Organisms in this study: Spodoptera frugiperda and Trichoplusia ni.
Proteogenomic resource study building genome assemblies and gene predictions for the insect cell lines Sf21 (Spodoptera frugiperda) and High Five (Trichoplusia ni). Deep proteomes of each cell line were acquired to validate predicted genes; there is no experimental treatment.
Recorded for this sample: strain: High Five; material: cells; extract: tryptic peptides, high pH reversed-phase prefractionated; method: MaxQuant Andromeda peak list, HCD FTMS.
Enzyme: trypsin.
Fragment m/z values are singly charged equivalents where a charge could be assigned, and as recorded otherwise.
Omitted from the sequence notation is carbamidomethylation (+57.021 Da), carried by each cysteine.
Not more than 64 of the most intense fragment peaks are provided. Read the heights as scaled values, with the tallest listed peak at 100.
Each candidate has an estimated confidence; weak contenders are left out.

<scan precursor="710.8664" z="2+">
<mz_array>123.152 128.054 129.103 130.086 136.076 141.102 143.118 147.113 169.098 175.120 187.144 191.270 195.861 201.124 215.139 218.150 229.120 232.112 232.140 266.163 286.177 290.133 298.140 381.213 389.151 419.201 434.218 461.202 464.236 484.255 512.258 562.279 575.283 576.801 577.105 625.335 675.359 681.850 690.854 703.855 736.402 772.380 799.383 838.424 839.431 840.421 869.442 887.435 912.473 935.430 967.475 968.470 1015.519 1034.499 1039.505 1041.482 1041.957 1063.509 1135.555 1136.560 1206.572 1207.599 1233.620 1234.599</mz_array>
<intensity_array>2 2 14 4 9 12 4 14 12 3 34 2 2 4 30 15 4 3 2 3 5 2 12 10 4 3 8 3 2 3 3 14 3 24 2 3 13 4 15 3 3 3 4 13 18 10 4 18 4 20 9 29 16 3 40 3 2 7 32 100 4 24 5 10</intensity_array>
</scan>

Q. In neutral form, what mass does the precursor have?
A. Result 1419.718 Da; calc: (m/z − 1.00728) × 2.

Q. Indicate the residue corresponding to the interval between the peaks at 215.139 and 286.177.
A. Observed 71.038, residue mass 71.037, matched to alanine (A).

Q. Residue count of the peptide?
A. Number of residues: 13.

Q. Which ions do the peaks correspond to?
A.
136.076: Imm-Y
175.120: y1
187.144: a2
215.139: b2
232.140: y2
286.177: b3
298.140: PAE internal
434.218: y4
461.202: PAEY internal
562.279: y5
675.359: y6
838.424: y7
967.475: y8
1135.555: y10

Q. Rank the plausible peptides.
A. {"TLAPAEYIQMAGR": "99%"}

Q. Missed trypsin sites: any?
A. Count: 0.